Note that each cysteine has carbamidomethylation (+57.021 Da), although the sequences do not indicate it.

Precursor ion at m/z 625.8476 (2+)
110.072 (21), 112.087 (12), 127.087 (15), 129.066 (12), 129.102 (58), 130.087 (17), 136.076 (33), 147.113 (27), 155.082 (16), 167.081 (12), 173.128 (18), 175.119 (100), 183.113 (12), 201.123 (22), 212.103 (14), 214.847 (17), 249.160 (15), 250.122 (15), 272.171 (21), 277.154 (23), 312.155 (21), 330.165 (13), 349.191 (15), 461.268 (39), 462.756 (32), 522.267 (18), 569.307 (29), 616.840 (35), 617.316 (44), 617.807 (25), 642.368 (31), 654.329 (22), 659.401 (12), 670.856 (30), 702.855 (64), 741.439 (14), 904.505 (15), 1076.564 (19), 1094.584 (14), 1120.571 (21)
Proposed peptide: ISEYVSQLRR
P(correct): 99%
Other contenders: n/a
Precursor mass error: +2.2 ppm
Matched intensity: 45%
Cleavages seen: 5 of 9
Protein: Ferritin (LOC100837024, I1IV67)
Position in protein: 221-230
Taxon: Brachypodium distachyon
Observed mass: 1249.681 Da
Assigned peaks: 112.087 imm. R-17 | 136.076 imm. Y | 173.128 a2 | 175.119 y1 | 183.113 b2-18 | 201.123 b2 | 312.155 b3-18 | 330.165 b3 | 461.268 y7^2 | 569.307 y9^2 | 616.840 precursor-18^2 | 642.368 y5-17 | 659.401 y5 | 741.439 y6-17 | 904.505 y7-17 | 1076.564 b9 | 1120.571 y9-17

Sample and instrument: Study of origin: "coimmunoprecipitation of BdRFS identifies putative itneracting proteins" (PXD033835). In terms of species, the sample is from Brachypodium distachyon. Experimental condition: material: leaf; health: healthy; extract: co-immunoprecipitation eluate, in-gel trypsin digest. For digestion, trypsin was used. How were the spectra acquired? On Q Exactive HF, using HCD.